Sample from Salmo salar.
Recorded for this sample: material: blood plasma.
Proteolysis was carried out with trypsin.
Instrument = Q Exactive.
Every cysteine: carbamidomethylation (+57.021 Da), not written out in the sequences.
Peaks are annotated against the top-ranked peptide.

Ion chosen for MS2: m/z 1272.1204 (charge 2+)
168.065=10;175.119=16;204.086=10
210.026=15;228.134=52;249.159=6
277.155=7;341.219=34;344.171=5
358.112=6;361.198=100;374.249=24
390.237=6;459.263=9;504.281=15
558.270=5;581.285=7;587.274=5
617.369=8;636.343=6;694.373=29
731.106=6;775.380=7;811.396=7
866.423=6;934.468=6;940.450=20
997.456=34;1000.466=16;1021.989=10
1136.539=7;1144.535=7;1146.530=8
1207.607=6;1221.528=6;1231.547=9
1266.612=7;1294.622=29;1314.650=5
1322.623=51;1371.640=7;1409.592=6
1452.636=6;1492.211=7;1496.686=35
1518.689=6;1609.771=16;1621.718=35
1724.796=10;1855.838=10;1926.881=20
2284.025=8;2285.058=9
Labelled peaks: y1 = 175.12, y3 = 374.25, y5 = 636.34, y10 = 1207.61, y11 = 1294.62, y13 = 1496.69, y14 = 1609.77, y15 = 1724.80, y16 = 1855.84, y17 = 1926.88, b2 = 228.13, b3 = 341.22, b4 = 504.28, b5 = 617.37, b8 = 934.47, internal-IYI = 390.24
Sequences that fit:
* LNIYIAMDISDSIAEEEFDKAR (near certain)
Modifications: none | Chemical formula: C111H175N27O39S | Matched intensity: 37% | Protein match: C3/C5 convertase (LOC106563698, A0A1S3L2E5) | Location: 261-282 | Measured neutral mass: 2542.226 Da | Residues whose order the peaks leave open: L1-N2, S10-D11, I13-E17, F18-D19, K20-A21